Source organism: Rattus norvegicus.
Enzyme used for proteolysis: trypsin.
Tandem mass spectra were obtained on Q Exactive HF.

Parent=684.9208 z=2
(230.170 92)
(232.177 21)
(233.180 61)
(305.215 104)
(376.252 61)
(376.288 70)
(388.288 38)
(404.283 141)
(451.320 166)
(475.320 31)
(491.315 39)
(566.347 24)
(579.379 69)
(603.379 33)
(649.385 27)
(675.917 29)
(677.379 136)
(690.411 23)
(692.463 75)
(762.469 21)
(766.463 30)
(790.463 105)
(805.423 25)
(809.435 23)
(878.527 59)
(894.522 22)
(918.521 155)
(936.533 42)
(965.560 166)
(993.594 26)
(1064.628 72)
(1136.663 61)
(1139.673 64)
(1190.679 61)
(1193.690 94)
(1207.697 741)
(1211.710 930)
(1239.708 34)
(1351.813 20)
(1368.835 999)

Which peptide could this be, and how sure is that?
{"[TMTpro]-VSGELQK[TMTpro]": 0.95}

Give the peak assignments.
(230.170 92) unassigned
(232.177 21) unassigned
(233.180 61) unassigned
(305.215 104) cleaved tag
(376.252 61) unassigned
(376.288 70) a1
(388.288 38) unassigned
(404.283 141) b1
(451.320 166) y1
(475.320 31) unassigned
(491.315 39) b2
(566.347 24) unassigned
(579.379 69) y2
(603.379 33) unassigned
(649.385 27) a4
(675.917 29) precursor-18^2+
(677.379 136) b4
(690.411 23) unassigned
(692.463 75) y3
(762.469 21) a5
(766.463 30) unassigned
(790.463 105) b5
(805.423 25) unassigned
(809.435 23) unassigned
(878.527 59) y5
(894.522 22) unassigned
(918.521 155) b6
(936.533 42) unassigned
(965.560 166) y6
(993.594 26) unassigned
(1064.628 72) unassigned
(1136.663 61) unassigned
(1139.673 64) unassigned
(1190.679 61) unassigned
(1193.690 94) unassigned
(1207.697 741) unassigned
(1211.710 930) unassigned
(1239.708 34) unassigned
(1351.813 20) unassigned
(1368.835 999) precursor

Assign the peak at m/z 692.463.
m/z 692.463 is identified as y3, representing the last 3 residues (LQK), charge 1+.

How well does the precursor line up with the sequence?
Calculated m/z: 684.9208; error: +0.1 ppm.

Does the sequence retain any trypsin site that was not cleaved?
None.

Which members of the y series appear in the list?
y1, y2, y3, y5 and y6.